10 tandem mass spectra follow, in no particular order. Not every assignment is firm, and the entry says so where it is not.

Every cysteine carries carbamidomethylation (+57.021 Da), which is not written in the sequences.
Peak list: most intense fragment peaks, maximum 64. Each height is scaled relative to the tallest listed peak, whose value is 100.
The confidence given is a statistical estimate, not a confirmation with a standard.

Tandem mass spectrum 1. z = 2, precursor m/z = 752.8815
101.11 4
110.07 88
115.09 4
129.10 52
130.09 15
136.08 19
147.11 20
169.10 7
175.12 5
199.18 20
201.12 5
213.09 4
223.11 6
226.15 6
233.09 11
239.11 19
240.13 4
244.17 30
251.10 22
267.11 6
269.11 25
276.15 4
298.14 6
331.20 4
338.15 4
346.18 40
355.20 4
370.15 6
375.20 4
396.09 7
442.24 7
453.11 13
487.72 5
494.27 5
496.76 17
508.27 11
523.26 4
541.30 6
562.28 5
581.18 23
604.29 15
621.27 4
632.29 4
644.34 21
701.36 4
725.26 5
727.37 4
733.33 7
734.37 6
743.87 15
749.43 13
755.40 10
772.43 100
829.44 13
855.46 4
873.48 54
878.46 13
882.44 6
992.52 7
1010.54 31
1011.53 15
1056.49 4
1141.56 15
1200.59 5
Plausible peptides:
1. YSIMHTPSTRPSK, confident, 98%
Elemental formula: C65H105N19O20S
Calculated mass: 1503.7504 Da
Backbone bonds with an ion: 6 of 12
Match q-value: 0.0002
Peaks accounted for: y7 (772.43), imm. H (110.07), y8 (873.48), y1-H2O (129.10), b3-H2O (346.18), y9 (1010.54), MH internal (269.11), b2 (251.10), y1 (147.11), imm. Y (136.08), HT internal (239.11), y9-H2O(2+) (496.76), prec-H2O(2+) (743.87), a5 (604.29), y1-NH3 (130.09), b2-H2O (233.09), y7-NH3 (755.40), PSTR internal (442.24), y9-H2O (992.52), b6 (733.33), MHT internal (370.15), a2 (223.11), SI internal (201.12), y10-H2O(2+) (562.28), y8-H2O (855.46), imm. K (101.11), b5 (632.29), y3 (331.20)

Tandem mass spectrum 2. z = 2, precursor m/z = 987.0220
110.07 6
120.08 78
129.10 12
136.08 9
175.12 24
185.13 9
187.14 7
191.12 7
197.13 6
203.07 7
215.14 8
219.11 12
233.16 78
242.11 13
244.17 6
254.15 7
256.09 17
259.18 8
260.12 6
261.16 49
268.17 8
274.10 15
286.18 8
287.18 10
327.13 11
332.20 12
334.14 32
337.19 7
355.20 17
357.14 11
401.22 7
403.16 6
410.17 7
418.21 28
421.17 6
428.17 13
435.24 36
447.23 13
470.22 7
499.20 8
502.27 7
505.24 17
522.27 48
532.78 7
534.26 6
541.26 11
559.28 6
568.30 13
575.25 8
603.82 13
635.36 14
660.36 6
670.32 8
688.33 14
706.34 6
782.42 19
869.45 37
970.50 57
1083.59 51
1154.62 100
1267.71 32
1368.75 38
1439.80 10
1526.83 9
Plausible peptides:
1. LFADSATIALTSFISPYR, confident, 99%
Elemental formula: C92H141N21O27
Calculated mass: 1972.0306 Da
Backbone bonds with an ion: 15 of 17
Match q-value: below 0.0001
Peaks accounted for: y10 (1154.62), imm. F (120.08), a2 (233.16), y8 (970.50), y9 (1083.59), b2 (261.16), y4 (522.27), y12 (1368.75), y7 (869.45), y3 (435.24), y11 (1267.71), FAD internal (334.14), y3-NH3 (418.21), y1 (175.12), y6 (782.42), ADS-H2O internal (256.09), y4-NH3 (505.24), ADS internal (274.10), b7-H2O (688.33), y5 (635.36), SAT-H2O internal (242.11), b3 (332.20), FA internal (219.11), y13 (1439.80), imm. Y (136.08), y14 (1526.83), IA internal (185.13), TI internal (215.14), ATI-H2O internal (268.17), ATI internal (286.18), TI-CO internal (187.14), FA-CO internal (191.12), DS internal (203.07), TI-H2O internal (197.13), FADS internal (421.17), SAT internal (260.12), b5 (534.26), b7 (706.34)

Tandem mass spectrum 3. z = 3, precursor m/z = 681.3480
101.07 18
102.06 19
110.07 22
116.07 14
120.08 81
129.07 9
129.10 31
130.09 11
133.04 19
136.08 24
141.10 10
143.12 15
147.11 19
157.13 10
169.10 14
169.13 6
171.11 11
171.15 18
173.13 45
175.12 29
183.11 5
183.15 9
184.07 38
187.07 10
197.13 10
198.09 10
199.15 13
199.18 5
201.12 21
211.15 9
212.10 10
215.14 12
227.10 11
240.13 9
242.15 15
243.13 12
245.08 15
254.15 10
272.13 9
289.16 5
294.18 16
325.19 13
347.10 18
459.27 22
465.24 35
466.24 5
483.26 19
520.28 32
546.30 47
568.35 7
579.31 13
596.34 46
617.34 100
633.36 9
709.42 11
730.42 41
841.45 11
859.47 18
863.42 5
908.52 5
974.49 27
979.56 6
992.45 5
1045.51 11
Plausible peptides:
1. NPLSAILQCADEIASGLNR, confident, 99%
Elemental formula: C85H144N26O30S
Calculated mass: 2041.0262 Da
Backbone bonds with an ion: 13 of 18
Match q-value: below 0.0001
Peaks accounted for: y6 (617.34), y5 (546.30), b6 (596.34), y7 (730.42), b5-H2O (465.24), y1 (175.12), y9 (974.49), y4 (459.27), b5 (483.26), imm. E (102.06), imm. C(cam) (133.04), y8 (859.47), CAD internal (347.10), imm. Q (101.07), b3 (325.19), b6-NH3 (579.31), y8-H2O (841.45), b7 (709.42), b2 (212.10), y2-NH3 (272.13), y2 (289.16)

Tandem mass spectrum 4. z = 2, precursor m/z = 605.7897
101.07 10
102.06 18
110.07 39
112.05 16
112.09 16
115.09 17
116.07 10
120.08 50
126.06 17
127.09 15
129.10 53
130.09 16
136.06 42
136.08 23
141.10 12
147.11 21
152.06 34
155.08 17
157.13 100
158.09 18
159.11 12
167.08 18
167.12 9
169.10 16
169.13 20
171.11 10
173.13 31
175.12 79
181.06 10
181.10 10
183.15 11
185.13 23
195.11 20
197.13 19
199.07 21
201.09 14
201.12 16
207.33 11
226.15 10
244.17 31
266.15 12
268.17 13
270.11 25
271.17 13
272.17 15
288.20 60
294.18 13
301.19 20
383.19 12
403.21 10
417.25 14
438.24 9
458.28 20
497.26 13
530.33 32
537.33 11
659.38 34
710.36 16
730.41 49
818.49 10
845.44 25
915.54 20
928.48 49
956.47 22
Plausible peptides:
1. ALT(ph)DAELEIR, confident, 99%
Elemental formula: C48H84N13O21P
Calculated mass: 1209.5642 Da
Backbone bonds with an ion: 8 of 9
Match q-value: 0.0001
Peaks accounted for: a2 (157.13), y1 (175.12), y2 (288.20), y8-H3PO4 (928.48), y6 (730.41), y5 (659.38), y4 (530.33), y7 (845.44), b2 (185.13), y1-NH3 (158.09), imm. E (102.06), imm. R-NH3 (112.09), y3 (417.25), b3-H3PO4 (268.17), y2-NH3 (271.17), b4-H3PO4 (383.19), b2-H2O (167.12)

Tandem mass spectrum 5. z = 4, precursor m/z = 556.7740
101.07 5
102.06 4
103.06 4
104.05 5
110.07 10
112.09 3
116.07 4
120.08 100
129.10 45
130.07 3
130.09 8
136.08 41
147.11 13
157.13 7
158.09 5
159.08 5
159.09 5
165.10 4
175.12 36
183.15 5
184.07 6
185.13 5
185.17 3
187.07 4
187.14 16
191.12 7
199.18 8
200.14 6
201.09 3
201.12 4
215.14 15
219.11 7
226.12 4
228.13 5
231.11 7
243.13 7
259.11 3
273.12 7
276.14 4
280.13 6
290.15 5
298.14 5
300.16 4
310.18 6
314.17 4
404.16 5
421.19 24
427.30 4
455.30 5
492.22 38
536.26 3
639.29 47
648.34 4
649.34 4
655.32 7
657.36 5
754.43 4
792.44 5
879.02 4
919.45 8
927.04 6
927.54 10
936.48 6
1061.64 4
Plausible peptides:
1. KVNISDFDKFDYIFAMDR, confident, 99%
Elemental formula: C102H150N24O30S
Calculated mass: 2223.0670 Da
Backbone bonds with an ion: 9 of 17
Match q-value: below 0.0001
Peaks accounted for: imm. F (120.08), y5 (639.29), imm. Y (136.08), y4 (492.22), y1 (175.12), y3 (421.19), b8 (919.45), FA-CO internal (191.12), b11(2+) (655.32), FA internal (219.11), y2-NH3 (273.12), NI-CO internal (200.14), y3-NH3 (404.16), NI internal (228.13), b4 (455.30), imm. M (104.05), b6 (657.36), y2 (290.15), y1-NH3 (158.09), a4 (427.30), IS internal (201.12), imm. R-NH3 (112.09)

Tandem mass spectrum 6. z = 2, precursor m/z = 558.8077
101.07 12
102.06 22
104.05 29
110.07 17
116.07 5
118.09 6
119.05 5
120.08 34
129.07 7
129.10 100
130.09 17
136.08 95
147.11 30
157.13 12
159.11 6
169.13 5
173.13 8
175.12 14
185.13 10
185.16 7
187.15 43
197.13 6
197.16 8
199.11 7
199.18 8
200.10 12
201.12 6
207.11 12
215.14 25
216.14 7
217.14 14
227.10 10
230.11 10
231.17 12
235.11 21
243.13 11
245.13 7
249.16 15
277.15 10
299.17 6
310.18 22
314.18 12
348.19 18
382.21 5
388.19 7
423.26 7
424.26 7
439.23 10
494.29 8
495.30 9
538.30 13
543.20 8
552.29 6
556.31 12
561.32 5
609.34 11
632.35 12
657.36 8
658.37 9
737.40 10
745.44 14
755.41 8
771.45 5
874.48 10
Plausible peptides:
1. TLGGAGVAQMIV, fairly confident, 90%
Elemental formula: C48H85N13O15S
Calculated mass: 1115.6009 Da
Backbone bonds with an ion: 5 of 11
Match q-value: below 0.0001
Peaks accounted for: a2 (187.15), imm. M (104.05), b2 (215.14), b7-H2O (538.30), imm. Q (101.07), b7 (556.31), y2 (231.17), b8-H2O (609.34), b6-H2O (439.23), b9-H2O (737.40), b9 (755.41), b2-H2O (197.13), y1 (118.09), VAQ internal (299.17), b5-H2O (382.21), y5 (561.32)

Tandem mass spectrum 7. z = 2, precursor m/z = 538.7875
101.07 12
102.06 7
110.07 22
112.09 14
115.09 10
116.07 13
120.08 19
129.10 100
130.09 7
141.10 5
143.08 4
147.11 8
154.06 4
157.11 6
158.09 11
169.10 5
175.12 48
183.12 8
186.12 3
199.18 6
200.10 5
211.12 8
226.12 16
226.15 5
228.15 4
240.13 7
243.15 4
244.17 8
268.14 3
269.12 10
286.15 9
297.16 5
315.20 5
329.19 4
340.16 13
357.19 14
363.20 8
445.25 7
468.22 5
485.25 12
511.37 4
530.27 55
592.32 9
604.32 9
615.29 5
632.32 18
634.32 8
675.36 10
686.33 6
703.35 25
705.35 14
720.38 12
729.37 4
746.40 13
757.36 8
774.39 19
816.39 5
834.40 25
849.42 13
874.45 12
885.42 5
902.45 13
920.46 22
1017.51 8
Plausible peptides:
1. RAEQFAAQR, fairly confident, 90%
Elemental formula: C45H73N17O14
Calculated mass: 1075.5523 Da
Backbone bonds with an ion: 8 of 8
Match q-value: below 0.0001
Peaks accounted for: prec-NH3(2+) (530.27), y1 (175.12), b6 (703.35), y8 (920.46), imm. F (120.08), b7 (774.39), b5 (632.32), imm. R-NH3 (112.09), b3 (357.19), y7 (849.42), a7 (746.40), b3-NH3 (340.16), b8 (902.45), b4 (485.25), imm. Q (101.07), a8 (874.45), y6 (720.38), y1-NH3 (158.09), AA-CO internal (115.09), a6 (675.36), y2-NH3 (286.15), a5 (604.32), y5 (592.32), b7-NH3 (757.36), b2-NH3 (211.12), y4 (445.25), imm. E (102.06), y1-H2O (157.11), b6-NH3 (686.33), b5-NH3 (615.29), AQ internal (200.10), b4-NH3 (468.22), b8-NH3 (885.42), a3 (329.19), b2 (228.15), AA internal (143.08)

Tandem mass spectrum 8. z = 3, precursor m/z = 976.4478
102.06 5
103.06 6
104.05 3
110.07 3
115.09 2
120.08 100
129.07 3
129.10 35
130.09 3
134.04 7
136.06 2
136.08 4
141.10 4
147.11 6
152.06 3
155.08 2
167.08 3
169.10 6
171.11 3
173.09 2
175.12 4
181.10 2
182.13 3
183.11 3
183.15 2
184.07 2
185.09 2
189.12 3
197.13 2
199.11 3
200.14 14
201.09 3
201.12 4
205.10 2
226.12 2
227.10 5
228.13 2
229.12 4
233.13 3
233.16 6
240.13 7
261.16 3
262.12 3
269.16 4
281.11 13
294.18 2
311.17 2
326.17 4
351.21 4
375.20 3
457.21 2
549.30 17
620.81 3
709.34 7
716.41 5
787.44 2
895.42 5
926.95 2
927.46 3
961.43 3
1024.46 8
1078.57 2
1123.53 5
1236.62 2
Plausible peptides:
1. M(ox)LDNKDEVLTTMAGS(ph)FGYAAPEVMLK, doubtful, 35%
2. M(ox)LDNKDEVLT(ph)TMAGSFGYAAPEVMLK, doubtful, 10%
3. M(ox)LDNKDEVLTT(ph)MAGSFGYAAPEVMLK, doubtful, 10%
4. another sequence or form, tentative, 45%
Peaks accounted for (best match): imm. F (120.08), y1-H2O (129.10), AAP internal (240.13), y1 (147.11), y6 (716.41), imm. E (102.06), imm. Y (136.08), PEV internal (326.17), b8 (961.43), a2 (233.13), y1-NH3 (130.09), imm. M (104.05), y7 (787.44), PEVM internal (457.21), b2-CH4SO (197.13), y10 (1078.57)

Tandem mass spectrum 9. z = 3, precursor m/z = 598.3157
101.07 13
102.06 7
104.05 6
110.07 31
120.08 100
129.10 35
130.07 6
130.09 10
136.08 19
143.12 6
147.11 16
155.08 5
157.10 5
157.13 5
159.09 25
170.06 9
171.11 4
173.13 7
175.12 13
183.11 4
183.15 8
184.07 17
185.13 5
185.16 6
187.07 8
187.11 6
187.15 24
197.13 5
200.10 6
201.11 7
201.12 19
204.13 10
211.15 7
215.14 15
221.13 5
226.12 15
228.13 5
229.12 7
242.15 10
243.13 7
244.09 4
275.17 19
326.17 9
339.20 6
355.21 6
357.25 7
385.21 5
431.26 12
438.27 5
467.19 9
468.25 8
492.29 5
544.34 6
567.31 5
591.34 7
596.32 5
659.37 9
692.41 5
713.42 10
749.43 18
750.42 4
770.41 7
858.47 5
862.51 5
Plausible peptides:
1. TLQSLASSFAQDIGVAGK, fairly confident, 90%
Elemental formula: C78H129N21O27
Calculated mass: 1791.9367 Da
Backbone bonds with an ion: 8 of 17
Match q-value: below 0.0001
Peaks accounted for: imm. F (120.08), y1-H2O (129.10), a2 (187.15), y3 (275.17), y1 (147.11), b2 (215.14), imm. Q (101.07), y5 (431.26), y2 (204.13), y1-NH3 (130.09), b3-NH3 (326.17), y7 (659.37), b8-H2O (770.41), y2-NH3 (187.11), y6 (544.34), y9 (858.47), b2-H2O (197.13), GVA internal (228.13), y8-H2O(2+) (385.21)

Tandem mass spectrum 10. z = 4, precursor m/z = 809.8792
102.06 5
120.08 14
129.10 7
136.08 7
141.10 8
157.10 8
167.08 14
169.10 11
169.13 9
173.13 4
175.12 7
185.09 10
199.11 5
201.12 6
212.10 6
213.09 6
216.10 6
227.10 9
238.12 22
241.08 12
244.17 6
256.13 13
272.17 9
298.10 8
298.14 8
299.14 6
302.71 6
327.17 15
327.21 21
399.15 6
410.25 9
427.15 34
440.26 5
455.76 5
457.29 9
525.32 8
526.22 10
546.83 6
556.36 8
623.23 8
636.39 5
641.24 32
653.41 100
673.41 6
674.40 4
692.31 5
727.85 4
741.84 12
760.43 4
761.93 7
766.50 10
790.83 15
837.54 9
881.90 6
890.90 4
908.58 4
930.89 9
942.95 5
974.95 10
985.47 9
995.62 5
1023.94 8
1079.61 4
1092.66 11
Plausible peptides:
1. NS(ph)M(ox)RPATES(ph)REGSVPNSPAPSAALPVGRPK, doubtful, 25%
2. NS(ph)M(ox)RPATESREGS(ph)VPNSPAPSAALPVGRPK, doubtful, 20%
3. NS(ph)M(ox)RPAT(ph)ESREGSVPNSPAPSAALPVGRPK, doubtful, 15%
4. NSM(ox)RPATES(ph)REGS(ph)VPNSPAPSAALPVGRPK, doubtful, 10%
5. another sequence or form, doubtful, 30%
Peaks accounted for (best match): y6 (653.41), SPA-H2O internal (238.12), y6(2+) (327.21), APSA internal (327.17), b14-H3PO4(2+) (790.83), SPA internal (256.13), y11 (1092.66), y7 (766.50), y4 (457.29), y8 (837.54), PVGR internal (410.25), b19-H3PO4(2+) (1023.94), y5 (556.36), y1-H2O (129.10), y11(2+) (546.83), PNS internal (299.14), y2 (244.17), imm. E (102.06), y10 (995.62), y4-NH3 (440.26), y6-NH3 (636.39), y14(2+) (674.40), y9 (908.58)

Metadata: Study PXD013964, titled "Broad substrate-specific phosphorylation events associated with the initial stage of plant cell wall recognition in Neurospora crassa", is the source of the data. The sample originates from Neurospora crassa. enzyme=trypsin. Recorded on Q Exactive.